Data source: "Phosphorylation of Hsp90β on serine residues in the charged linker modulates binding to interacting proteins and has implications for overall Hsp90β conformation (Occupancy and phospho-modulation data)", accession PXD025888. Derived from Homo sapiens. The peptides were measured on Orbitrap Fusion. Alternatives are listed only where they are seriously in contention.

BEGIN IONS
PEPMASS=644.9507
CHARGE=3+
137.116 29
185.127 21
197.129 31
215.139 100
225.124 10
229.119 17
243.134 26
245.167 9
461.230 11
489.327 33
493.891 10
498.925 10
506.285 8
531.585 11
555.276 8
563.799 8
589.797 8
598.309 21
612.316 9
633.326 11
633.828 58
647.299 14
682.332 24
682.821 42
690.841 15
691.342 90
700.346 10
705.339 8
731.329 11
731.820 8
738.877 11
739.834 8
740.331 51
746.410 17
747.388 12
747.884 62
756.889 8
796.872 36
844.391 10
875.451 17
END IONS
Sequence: EIIDAS(ph)DK(+8)EGMS(ph)PAK(+8)R(+10)
Probability correct: 99%
Modified residues: phosphorylation on S6, a heavy SILAC label on K8, phosphorylation on S12, a heavy SILAC label on K15 and a heavy SILAC label on R16
Theoretical neutral mass: 1931.8311 Da
Error: -0.4 ppm
Backbone bonds with an ion: 5 of 15
Protein match: Serine/threonine-protein kinase PRP4 homolog (PRP4K, Q13523)
Location: 82-97
Taxon: Homo sapiens
Neutral mass: 1931.830 Da
Peak assignments: 185.127 (y1); 489.327 (y4); 245.167 (y4²⁺); 844.391 (y7); 555.276 (y9²⁺); 243.134 (b2); 746.410 (y7-H3PO4); 875.451 (y8-H3PO4); 506.285 (y9-H3PO4²⁺); 563.799 (y10-H3PO4²⁺); 647.299 (y11-H3PO4²⁺); 682.821 (y12-H3PO4²⁺); 740.331 (y13-H3PO4²⁺); 796.872 (y14-H3PO4²⁺); 225.124 (b2-H2O); 215.139 (a2); 229.119 (int. ID)